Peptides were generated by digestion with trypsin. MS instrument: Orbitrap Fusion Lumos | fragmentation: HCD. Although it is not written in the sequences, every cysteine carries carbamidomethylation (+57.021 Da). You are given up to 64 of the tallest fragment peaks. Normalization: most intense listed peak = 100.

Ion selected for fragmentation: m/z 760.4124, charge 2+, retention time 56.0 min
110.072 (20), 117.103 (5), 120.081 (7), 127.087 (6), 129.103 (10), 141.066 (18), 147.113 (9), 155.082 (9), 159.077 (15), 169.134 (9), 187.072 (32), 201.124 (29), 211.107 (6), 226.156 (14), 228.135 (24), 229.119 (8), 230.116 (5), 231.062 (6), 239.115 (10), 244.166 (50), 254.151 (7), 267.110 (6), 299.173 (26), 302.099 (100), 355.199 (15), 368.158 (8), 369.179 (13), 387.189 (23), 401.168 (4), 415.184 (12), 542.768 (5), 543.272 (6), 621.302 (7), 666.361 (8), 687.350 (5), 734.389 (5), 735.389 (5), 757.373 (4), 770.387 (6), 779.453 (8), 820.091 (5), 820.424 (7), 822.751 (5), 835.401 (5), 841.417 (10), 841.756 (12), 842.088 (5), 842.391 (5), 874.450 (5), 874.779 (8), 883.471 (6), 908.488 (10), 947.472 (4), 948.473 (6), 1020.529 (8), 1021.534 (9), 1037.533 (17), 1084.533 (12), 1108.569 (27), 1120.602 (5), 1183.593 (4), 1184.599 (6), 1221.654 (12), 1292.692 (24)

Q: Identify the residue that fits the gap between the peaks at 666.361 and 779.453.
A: Measured gap 113.092 versus residue mass 113.084: a match to leucine or isoleucine (L/I).

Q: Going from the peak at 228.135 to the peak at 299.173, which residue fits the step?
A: The residue matching the gap of 71.038 is alanine (A), residue mass 71.037.

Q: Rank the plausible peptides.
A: VQALAEELYNTLR
Probability: 0.99
Other candidates: none in contention

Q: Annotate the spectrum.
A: y5 at 666.361, y6 at 779.453, y7 at 908.488, y8 at 1037.533, y9 at 1108.569, y10 at 1221.654, y11 at 1292.692, b2 at 228.135, b3 at 299.173, b2-NH3 at 211.107
Another precursor seems to contribute: ADDIVGPVTHEIFENNVVHLM(+15.99)WQEPK/4 at m/z 759.13, with y1 at 147.113, b2 at 187.072, y2 at 244.166, b3 at 302.099, b4 at 415.184, y5 at 687.350, y7 at 947.472, y8 at 1084.533, y9 at 1183.593